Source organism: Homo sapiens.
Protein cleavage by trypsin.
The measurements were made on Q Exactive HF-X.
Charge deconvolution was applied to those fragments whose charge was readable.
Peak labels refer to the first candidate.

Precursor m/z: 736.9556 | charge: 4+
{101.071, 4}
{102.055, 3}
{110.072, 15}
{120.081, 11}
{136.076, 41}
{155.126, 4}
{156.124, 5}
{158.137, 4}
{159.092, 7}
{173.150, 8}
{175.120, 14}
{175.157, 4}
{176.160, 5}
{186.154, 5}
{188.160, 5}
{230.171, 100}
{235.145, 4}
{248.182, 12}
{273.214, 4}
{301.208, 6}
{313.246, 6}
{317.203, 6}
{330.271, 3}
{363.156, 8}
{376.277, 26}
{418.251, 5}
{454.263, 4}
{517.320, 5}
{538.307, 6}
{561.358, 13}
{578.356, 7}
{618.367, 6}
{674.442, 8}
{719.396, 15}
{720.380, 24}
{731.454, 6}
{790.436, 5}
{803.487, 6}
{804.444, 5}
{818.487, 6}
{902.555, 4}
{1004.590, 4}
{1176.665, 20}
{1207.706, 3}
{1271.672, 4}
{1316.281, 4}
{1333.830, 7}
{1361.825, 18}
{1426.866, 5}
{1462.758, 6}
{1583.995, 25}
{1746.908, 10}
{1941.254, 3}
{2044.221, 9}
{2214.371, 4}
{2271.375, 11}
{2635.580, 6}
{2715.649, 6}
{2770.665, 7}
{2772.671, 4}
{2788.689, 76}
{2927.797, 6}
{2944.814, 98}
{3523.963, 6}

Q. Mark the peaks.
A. 376.28 [y1], 561.36 [y3], 674.44 [y4], 803.49 [y5], 902.56 [y6], 1584.00 [y10], 1941.25 [y11], 2214.37 [y13], 317.20 [b1], 418.25 [b2], 517.32 [b3], 618.37 [b4], 731.45 [b5], 818.49 [b6], 1361.83 [b8], 2271.38 [b14], 1333.83 [a8], 2944.81 [p], 101.07 [imm Q], 102.06 [imm E], 159.09 [imm W], 230.17 [whole tag]

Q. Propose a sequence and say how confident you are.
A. [TMT6plex]-STVTLSWK[TMT6plex]PVQK[TMT6plex]VEIGQK[TMT6plex]
Chance of being right: 0.99

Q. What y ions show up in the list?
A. y1, y3, y4, y5, y6, y10, y11 and y13.